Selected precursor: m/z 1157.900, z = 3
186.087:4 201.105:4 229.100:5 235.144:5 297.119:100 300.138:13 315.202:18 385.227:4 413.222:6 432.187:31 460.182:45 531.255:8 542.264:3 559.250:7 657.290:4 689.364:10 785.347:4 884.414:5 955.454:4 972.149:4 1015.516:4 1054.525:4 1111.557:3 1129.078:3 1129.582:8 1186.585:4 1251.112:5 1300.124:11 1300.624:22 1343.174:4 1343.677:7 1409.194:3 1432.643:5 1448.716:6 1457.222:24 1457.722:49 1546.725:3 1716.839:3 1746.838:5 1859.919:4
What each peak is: 186.087 -> internal GQ, 201.105 -> internal PM-CO, 229.100 -> internal PM, 297.119 -> b3, 300.138 -> internal PMA, 315.202 -> y3, 413.222 -> internal PMAI, 432.187 -> a4, 460.182 -> b4, 531.255 -> a5, 542.264 -> internal PMAIE, 559.250 -> b5, 657.290 -> internal PMAIED, 689.364 -> y6, 1015.516 -> y18++, 1054.525 -> y9, 1111.557 -> y10, 1129.078 -> y20++, 1186.585 -> y21++, 1251.112 -> y22++, 1343.174 -> y24++, 1343.677 -> y24++ isotope, 1448.716 -> y26-NH3++, 1457.222 -> y26++, 1457.722 -> y26++ isotope, 1746.838 -> y15, 1859.919 -> y16
Call: (pyro)-QGQYVPMAIEDQVAVIYC(cam)GVRGHLDKMDPAK
Confidence: good, 90%
Also possible: n/a
Elemental formula: C152H239N41O46S3; Calculated monoisotopic mass: 3470.6785 Da; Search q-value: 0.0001; Source protein: ATP synthase subunit alpha, mitochondrial (blw, P35381); Residues: 472-502; Observed mass: 3470.678 Da; Residues whose order the peaks leave open: Q1-Q3, P6-M7, A8-I9, Q12-V13, A14-V15, Y17-R21, H23-D25, K26-D28, P29-K31

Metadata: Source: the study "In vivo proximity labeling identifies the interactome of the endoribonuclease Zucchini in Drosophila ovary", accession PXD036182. Species sampled: Drosophila melanogaster. Ovaries lysed in SDS, acetone precipitated, urea denatured, reduced, alkylated, trypsin digested; biotinylated peptides enriched on streptavidin beads and eluted with acetonitrile/TFA; label-free LC-MS/MS on Orbitrap Eclipse. Conditions of this sample: material: ovary; genotype: transgenic Zucchini-TurboID; treatment: bait: Zucchini-TurboID; extract: streptavidin-enriched biotinylated peptides. Proteolysis was carried out with trypsin. Peptides were fragmented with HCD and the spectra were recorded on Orbitrap Eclipse.